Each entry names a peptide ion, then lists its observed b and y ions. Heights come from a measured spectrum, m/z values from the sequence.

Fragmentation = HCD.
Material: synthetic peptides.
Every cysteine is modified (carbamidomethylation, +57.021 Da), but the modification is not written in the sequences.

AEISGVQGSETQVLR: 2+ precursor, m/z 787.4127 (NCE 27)
175.119 13 y1
201.087 47 b2
288.203 16 y2
314.171 22 b3
387.271 10 y3
401.203 15 b4
458.225 13 b5
509.270 10 y9^2+
515.330 8 y4
557.293 28 b6
558.804 3 y10^2+
587.315 2 y11^2+
616.378 13 y5
630.831 14 y12^2+
685.352 9 b7
687.373 21 y13^2+
742.373 4 b8
745.420 11 y6
751.894 1 y14^2+
829.405 2 b9
832.452 19 y7
889.474 99 y8
1017.532 100 y9
1116.601 16 y10
1173.622 36 y11
1260.654 40 y12
1286.622 1 b13
1373.738 4 y13

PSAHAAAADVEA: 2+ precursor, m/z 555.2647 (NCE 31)
219.098 11 y2
268.135 2 b6^2+
303.653 5 b7^2+
318.166 3 y3
339.172 4 b8^2+
393.188 7 b4
396.685 100 b9^2+
446.220 15 b10^2+
464.225 10 b5
510.741 10 b11^2+
535.262 13 b6
606.299 14 b7
677.337 13 b8
792.363 94 b9
891.432 44 b10
1020.474 2 b11

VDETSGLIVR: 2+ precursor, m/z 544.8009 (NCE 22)
175.119 16 y1
215.103 95 b2
274.187 23 y2
322.708 2 y6^2+
344.145 42 b3
387.271 31 y3
437.753 17 y8^2+
445.193 26 b4
495.267 8 y9^2+
500.355 10 y4
532.225 9 b5
557.377 62 y5
589.246 3 b6
644.409 100 y6
702.330 8 b7
745.457 84 y7
815.415 5 b8
874.499 89 y8
914.483 4 b9
989.526 55 y9